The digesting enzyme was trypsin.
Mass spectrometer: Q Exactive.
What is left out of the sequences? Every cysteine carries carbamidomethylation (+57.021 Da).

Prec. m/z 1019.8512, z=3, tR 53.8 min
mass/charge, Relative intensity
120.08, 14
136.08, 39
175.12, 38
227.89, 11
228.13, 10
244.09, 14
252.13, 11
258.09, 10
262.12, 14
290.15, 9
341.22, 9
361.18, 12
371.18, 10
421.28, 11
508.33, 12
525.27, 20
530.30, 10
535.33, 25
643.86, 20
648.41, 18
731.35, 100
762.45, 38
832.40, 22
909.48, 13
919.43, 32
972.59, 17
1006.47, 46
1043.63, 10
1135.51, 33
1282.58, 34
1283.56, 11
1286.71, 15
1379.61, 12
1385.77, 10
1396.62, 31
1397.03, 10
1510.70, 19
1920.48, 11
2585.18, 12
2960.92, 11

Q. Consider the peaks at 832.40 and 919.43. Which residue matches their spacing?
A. Peak-to-peak difference 87.03; matches serine (S), residue mass 87.03.

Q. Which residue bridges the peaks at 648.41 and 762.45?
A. The spacing of 114.04 matches asparagine (N), whose residue mass is 114.04.

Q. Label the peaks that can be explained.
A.
y1	175.12
y2	290.15
y3	361.18
y6	731.35
y7	832.40
y8	919.43
y9	1006.47
y10	1135.51
y11	1282.58
y12	1396.62
b3	228.13
b6	535.33
b7	648.41
b8	762.45
b10	972.59
b11	1043.63
b13	1286.71
b14	1385.77
y12-NH3	1379.61
int(NE)	244.09
int(GPP)	252.13
int(PC)	258.09
int(NF)	262.12
int(ILN)	341.22
int(PCL)	371.18
int(PIANE)	525.27
imm(F)	120.08
imm(Y)	136.08

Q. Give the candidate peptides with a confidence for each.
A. {"VAGPPILNPIANEVYLNFESSTPCLADR": "99%"}

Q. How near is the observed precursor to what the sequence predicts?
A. The computed m/z is 1019.8499; the error is therefore +1.3 ppm.

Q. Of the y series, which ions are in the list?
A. y1, y2, y3, y6, y7, y8, y9, y10, y11 and y12.

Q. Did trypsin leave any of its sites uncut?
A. Count: 0.

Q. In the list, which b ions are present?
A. b3, b6, b7, b8, b10, b11, b13 and b14.